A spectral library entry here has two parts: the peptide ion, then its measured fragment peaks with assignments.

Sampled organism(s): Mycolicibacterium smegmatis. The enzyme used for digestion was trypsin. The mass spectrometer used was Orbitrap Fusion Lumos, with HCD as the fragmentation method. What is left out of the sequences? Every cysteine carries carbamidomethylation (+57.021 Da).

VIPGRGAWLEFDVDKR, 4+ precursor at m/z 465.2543
159.09:56 <immonium W>
168.17:44
175.12:166 <y1>
185.16:1000 <a2>
187.11:58
213.16:214 <b2>
259.11:58
259.16:111 <y4++>
262.14:73
299.17:282
303.21:819 <y2>
313.16:181
355.71:694
369.70:189
390.20:304 <y6++>
412.21:293 <y14++++>
412.47:233 <y14++++ iso1>
418.24:232 <y3>
434.23:374
454.73:167 <y7++>
517.31:227 <y4>
549.28:419 <y14+++>
549.62:474 <y14+++ iso1>
565.27:194
572.27:107
616.98:64
625.32:541 <internal PGRGAW>
632.33:460 <y5>
672.32:118
710.41:115
738.40:292
754.36:75
779.40:612 <y6>
834.41:55
840.88:59
867.44:408
890.43:104 <y7-H2O>
908.44:335 <y7>
969.87:61
1240.10:60
1404.85:62
1837.73:55
Assignment confidence: almost certain

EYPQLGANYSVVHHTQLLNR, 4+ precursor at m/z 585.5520
160.04:71
173.13:297
185.16:129
197.13:78
201.12:225
226.12:688 <internal PQ>
247.11:417
262.14:136
265.12:798 <a2>
270.14:245
312.23:122
373.21:110 <y9+++>
383.23:180
386.22:233
399.18:83
407.20:107
432.25:101 <y7-H2O++>
441.25:289 <y7++>
450.69:105
456.73:131
489.93:182
509.78:598 <y8++>
559.31:467 <y9++>
608.85:449 <y10++>
652.36:730 <y11++>
670.71:350
683.03:394 <y18+++>
709.05:514
733.90:294 <y12++>
744.43:257 <y6>
771.43:1000
845.94:100 <y15-H2O++>
854.94:358 <y15++>
855.45:444 <y15++ iso1>
879.09:113
881.49:405 <y7>
911.49:528 <y16++>
967.01:138
971.55:413
1018.55:184 <y8>
1204.33:95
1233.92:109
1365.36:93
1419.01:95
1873.73:109
Assignment confidence: almost certain

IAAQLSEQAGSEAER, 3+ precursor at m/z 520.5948
136.08:90
149.04:217
167.05:166
175.12:53 <y1>
178.21:71
185.13:52 <b2>
200.10:50
223.06:84
240.10:107
281.05:205
282.05:206
299.06:1000
301.06:299
344.98:132
360.03:166
384.22:136 <b4>
415.03:101
415.19:53 <y8-H2O++>
416.04:304
417.03:174
497.31:51 <b5>
504.24:43 <y4>
509.25:47
511.65:45
584.34:39 <b6>
591.27:102 <y5>
648.29:362 <y6>
695.87:88
696.38:88
719.33:223 <y7>
808.43:53
823.42:44
830.36:63 <y8-NH3>
1051.69:43
1354.88:45
Assignment confidence: almost certain